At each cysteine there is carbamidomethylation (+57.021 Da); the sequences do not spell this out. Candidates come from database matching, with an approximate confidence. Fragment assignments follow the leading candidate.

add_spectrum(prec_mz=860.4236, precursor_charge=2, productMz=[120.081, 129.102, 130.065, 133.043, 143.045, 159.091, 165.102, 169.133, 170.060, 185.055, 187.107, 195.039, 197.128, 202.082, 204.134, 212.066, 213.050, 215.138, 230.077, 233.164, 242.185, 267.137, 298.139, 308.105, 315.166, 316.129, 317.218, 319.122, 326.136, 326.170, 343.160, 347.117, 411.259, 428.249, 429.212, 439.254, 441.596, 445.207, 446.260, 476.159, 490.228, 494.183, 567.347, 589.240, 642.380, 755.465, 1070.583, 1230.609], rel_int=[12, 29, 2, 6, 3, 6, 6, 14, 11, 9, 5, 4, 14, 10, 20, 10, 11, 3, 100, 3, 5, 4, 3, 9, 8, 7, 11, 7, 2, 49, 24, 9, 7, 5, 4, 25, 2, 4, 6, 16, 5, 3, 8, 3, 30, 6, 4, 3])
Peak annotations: 204.134 is y2; 317.218 is y3; 446.260 is y4; 642.380 is y6; 755.465 is y7; 1070.583 is y9; 1230.609 is y10; 230.077 is b2; 343.160 is b3; 490.228 is b4; 187.107 is y2-NH3; 428.249 is y4-H2O; 212.066 is b2-H2O; 213.050 is b2-NH3; 326.136 is b3-NH3; 202.082 is a2; 315.166 is a3; 169.133 is internal PV-CO; 197.128 is internal PV; 242.185 is internal IK; 308.105 is internal FC; 316.129 is internal WE; 319.122 is internal CW-CO; 326.170 is internal PVE; 347.117 is internal CW; 429.212 is internal WEI; 439.254 is internal EIPV; 476.159 is internal CWE; 494.183 is internal FCW; 567.347 is internal PVEIK; 589.240 is internal CWEI; 120.081 is imm. F; 133.043 is imm. C(cam); 159.091 is imm. W
Assignment: DNLFCWEIPVEIKG (99%)
Molecular formula: C79H118N18O23S | Monoisotopic mass: 1718.8338 Da | Error: -0.7 ppm | Intensity explained: 83% | Backbone bonds with an ion: 9 of 13 | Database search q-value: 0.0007 | Organism: Rattus norvegicus | Stretches of unproven order: D1-N2, W6-E7, P9-V10, K13-G14

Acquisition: Organism of origin: Rattus norvegicus. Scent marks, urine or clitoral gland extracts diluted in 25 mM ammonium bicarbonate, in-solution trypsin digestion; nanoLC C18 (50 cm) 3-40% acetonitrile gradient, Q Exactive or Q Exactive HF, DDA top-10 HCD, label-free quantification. Conditions of this sample: method: nanoLC-MS/MS, data-dependent acquisition, label-free. Digest: trypsin.